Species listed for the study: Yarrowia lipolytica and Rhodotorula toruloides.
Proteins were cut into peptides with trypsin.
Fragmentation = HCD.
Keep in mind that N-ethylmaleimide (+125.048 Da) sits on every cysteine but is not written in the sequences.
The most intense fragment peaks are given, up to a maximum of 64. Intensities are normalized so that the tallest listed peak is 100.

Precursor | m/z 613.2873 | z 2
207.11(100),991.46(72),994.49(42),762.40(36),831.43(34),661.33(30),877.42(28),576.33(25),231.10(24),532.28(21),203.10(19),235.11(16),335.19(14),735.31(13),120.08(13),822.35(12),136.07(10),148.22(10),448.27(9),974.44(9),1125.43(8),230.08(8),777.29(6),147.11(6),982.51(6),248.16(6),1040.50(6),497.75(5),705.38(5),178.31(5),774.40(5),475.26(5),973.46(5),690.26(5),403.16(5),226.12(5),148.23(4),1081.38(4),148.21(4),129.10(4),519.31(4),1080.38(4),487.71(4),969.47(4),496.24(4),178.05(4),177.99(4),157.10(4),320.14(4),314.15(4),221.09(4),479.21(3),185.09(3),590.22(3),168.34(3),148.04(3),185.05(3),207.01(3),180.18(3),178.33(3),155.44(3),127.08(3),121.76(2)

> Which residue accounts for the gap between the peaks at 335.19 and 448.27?
The residue matching the gap of 113.08 is leucine or isoleucine (L/I), residue mass 113.08.

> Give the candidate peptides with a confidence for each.
SFNDGEGALSTK
Match probability: 0.99

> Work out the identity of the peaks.
147.11: y1 | 248.16: y2 | 335.19: y3 | 448.27: y4 | 519.31: y5 | 576.33: y6 | 705.38: y7 | 762.40: y8 | 877.42: y9 | 991.46: y10 | 496.24: y10²⁺ | 235.11: b2 | 129.10: y1-H2O | 973.46: y10-H2O | 974.44: y10-NH3 | 207.11: a2 | 230.08: internal ND | 120.08: imm. F
Probable second peptide in the scan: TEYGLEGGSGVR (2+), giving 231.10: b2 | 475.26: y5 | 532.28: y6 | 661.33: y7 | 831.43: y9 | 994.49: y10